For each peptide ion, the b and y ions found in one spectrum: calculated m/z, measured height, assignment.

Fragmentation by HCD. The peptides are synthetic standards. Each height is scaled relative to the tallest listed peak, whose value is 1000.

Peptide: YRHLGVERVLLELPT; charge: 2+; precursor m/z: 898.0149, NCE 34
217.12		720 [y2]
320.17		290 [b2]
330.20		70 [y3]
457.23		40 [b3]
506.28		120 [b8++]
555.81		30 [b9++]
570.31		40 [b4]
612.35		80 [b10++]
627.34		20 [b5]
668.90		110 [b11++]
726.40		30 [b6]
733.42		1000 [b12++]
738.43		10 [y13++]
789.96		260 [b13++]
816.48		50 [y14++]
838.49		90 [b14++]
855.45		100 [b7]
940.58		80 [y8]
1011.55		10 [b8]
1069.63		20 [y9]
1168.69		10 [y10]
1225.72		110 [y11]
1338.80		90 [y12]
1465.83		10 [b12]
1475.86		250 [y13]

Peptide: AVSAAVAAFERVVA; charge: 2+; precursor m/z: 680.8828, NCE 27
171.11		270 [b2]
189.12		220 [y2]
258.14		150 [b3]
288.19		20 [y3]
329.18		270 [b4]
400.22		610 [b5]
444.29		100 [y4]
481.28		100 [y9++]
499.29		280 [b6]
537.29		570 [b11++]
552.31		50 [y11++]
570.32		160 [b7]
573.34		170 [y5]
586.82		60 [b12++]
636.36		40 [b13++]
641.36		90 [b8]
720.40		380 [y6]
788.43		20 [b9]
791.44		620 [y7]
862.48		1000 [y8]
917.47		20 [b10]
961.55		500 [y9]
1032.58		310 [y10]
1073.57		100 [b11]
1103.62		70 [y11]
1172.64		360 [b12]
1190.65		250 [y12]

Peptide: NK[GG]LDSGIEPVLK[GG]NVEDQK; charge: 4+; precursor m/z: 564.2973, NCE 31
147.11		110 [y1]
275.17		180 [y2]
357.19		140 [b2]
390.20		140 [y3]
428.57		70 [y10+++]
470.27		70 [b3]
486.24		50 [b8++]
487.75		30 [y7++]
519.24		290 [y4]
528.29		30 [y13+++]
544.29		160 [y8++]
593.82		40 [y9++]
618.31		100 [y5]
633.33		40 [y16+++]
640.85		60 [b11++]
642.35		1000 [y10++]
672.33		40 [b5]
706.87		90 [y11++]
729.35		550 [b6]
732.35		260 [y6]
842.44		290 [b7]
971.48		80 [b8]
974.49		140 [y7]
1087.57		130 [y8]
1283.70		40 [y10]

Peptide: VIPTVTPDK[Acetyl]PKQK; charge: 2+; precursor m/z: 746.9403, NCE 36
147.11		70 [y1]
213.16		50 [b2]
275.17		80 [y2]
441.76		280 [y7++]
492.28		140 [y8++]
500.32		580 [y4]
640.86		140 [y11++]
670.42		360 [y5]
785.45		50 [y6]
882.50		1000 [y7]
983.55		460 [y8]
1082.62		330 [y9]
1183.67		210 [y10]
1280.72		300 [y11]

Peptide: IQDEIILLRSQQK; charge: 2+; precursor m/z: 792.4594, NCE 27
242.15		800 [b2]
357.18		250 [b3]
486.22		690 [b4]
549.85		220 [y9++]
599.30		470 [b5]
614.37		470 [y10++]
646.36		500 [y5]
671.89		420 [y11++]
712.39		280 [b6]
735.92		660 [y12++]
759.45		730 [y6]
872.53		630 [y7]
985.62		1000 [y8]
1094.66		210 [b9]
1098.70		400 [y9]
1309.75		290 [b11]
1342.77		880 [y11]

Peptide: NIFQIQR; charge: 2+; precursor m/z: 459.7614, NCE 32
175.12		110 [y1]
228.13		100 [b2]
303.18		60 [y2]
375.20		20 [b3]
416.26		110 [y3]
544.32		220 [y4]
691.39		1000 [y5]
804.47		20 [y6]

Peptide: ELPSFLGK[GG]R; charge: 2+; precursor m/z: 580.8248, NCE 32
175.12		40 [y1]
243.13		60 [b2]
367.72		10 [y5++]
411.24		10 [y6++]
417.26		50 [y2]
459.76		1000 [y7++]
474.28		310 [y3]
516.30		20 [y8++]
587.36		250 [y4]
734.43		290 [y5]
744.39		20 [b7]
821.46		370 [y6]
918.52		520 [y7]

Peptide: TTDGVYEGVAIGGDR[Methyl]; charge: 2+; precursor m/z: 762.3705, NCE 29
189.13		50 [y1]
203.10		70 [b2]
318.13		30 [b3]
361.18		30 [y3]
375.15		130 [b4]
418.20		220 [y4]
474.22		100 [b5]
525.76		20 [y10++]
531.29		110 [y5]
602.33		310 [y6]
637.28		20 [b6]
701.39		80 [y7]
758.42		490 [y8]
766.33		30 [b7]
823.35		10 [b8]
887.46		390 [y9]
922.42		30 [b9]
993.45		20 [b10]
1050.52		1000 [y10]
1149.59		60 [y11]
1206.61		90 [y12]
1321.64		130 [y13]

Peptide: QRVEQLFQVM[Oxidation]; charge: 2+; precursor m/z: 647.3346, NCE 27
166.05		870 [y1]
265.12		1000 [y2]
285.17		40 [b2]
321.17		20 [b5++]
377.71		120 [b6++]
384.24		30 [b3]
393.18		180 [y3]
451.25		160 [b7++]
513.28		120 [b4]
515.28		270 [b8++]
540.25		150 [y4]
564.81		100 [b9++]
641.34		220 [b5]
653.33		40 [y5]
754.42		600 [b6]
781.39		20 [y6]
901.49		670 [b7]
1009.50		30 [y8]
1029.55		950 [b8]
1128.62		440 [b9]

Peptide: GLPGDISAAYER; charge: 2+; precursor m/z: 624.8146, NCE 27
171.11		10 [b2]
467.22		20 [y3]
538.26		30 [y4]
539.76		1000 [y10++]
609.30		40 [y5]
696.33		130 [y6]
809.42		40 [y7]
924.44		30 [y8]
981.46		60 [y9]
1078.52		60 [y10]